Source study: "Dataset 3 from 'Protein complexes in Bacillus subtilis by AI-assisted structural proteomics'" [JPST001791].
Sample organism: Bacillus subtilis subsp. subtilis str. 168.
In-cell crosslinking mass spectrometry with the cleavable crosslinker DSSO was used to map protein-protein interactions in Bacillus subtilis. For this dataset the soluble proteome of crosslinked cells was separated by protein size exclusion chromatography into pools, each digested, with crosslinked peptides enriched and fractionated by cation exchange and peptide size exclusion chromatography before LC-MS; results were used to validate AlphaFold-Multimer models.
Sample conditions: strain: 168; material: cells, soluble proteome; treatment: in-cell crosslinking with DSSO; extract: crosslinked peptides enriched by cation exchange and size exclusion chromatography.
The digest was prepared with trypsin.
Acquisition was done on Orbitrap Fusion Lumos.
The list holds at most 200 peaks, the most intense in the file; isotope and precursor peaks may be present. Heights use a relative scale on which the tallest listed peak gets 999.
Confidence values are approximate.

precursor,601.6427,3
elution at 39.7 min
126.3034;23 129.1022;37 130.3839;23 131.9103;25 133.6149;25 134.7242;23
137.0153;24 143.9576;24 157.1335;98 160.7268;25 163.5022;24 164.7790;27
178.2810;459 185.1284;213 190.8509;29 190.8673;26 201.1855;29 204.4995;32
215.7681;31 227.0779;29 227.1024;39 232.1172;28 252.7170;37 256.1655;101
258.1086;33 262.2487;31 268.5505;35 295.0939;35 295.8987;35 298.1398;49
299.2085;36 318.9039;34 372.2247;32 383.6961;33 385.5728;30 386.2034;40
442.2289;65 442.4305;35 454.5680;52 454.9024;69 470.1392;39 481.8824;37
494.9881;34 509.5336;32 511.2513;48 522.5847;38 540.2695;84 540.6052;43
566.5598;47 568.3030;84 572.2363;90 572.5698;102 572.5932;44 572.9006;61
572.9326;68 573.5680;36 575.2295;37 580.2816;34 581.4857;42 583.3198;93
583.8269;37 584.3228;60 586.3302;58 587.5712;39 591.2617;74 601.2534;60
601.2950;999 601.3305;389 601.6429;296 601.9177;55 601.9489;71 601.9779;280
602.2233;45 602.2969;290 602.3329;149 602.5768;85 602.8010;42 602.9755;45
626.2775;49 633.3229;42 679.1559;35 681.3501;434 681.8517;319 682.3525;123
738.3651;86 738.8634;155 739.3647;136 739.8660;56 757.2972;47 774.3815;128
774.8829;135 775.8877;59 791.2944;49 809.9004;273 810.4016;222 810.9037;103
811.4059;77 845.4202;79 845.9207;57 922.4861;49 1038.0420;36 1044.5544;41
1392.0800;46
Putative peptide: LAAADPEAAAAIHPNNTR, probability 0.90
Modifications: none; Theoretical neutral mass: 1801.9071 Da; Species: Bacillus subtilis; Neutral mass: 1801.906 Da; Residues the ladder does not order: P6-E7, A11-I12, H13-R18
Fragment ions: a2 = 157.1335 | b2 = 185.1284 | b3 = 256.1655 | internal-AAD = 258.1086 | internal-PEA = 298.1398 | b5 = 442.2289 | internal-PEAAAA = 511.2513 | y16^3 = 540.2695 | y16^3+i = 540.6052 | y11^2 = 568.3030 | parent^3 = 601.6429 | parent^3+i = 601.9779 | y13^2 = 681.3501 | y13^2+i = 681.8517 | y13^2+2i = 682.3525 | y6 = 738.3651 | y14^2 = 738.8634 | y14^2+i = 739.3647 | y14^2+2i = 739.8660 | y15^2 = 774.3815 | y15^2+i = 774.8829 | y16^2 = 809.9004 | y16^2+i = 810.4016 | y16^2+2i = 810.9037 | y16^2+3i = 811.4059 | y17^2 = 845.4202 | y17^2+i = 845.9207 | y8 = 922.4861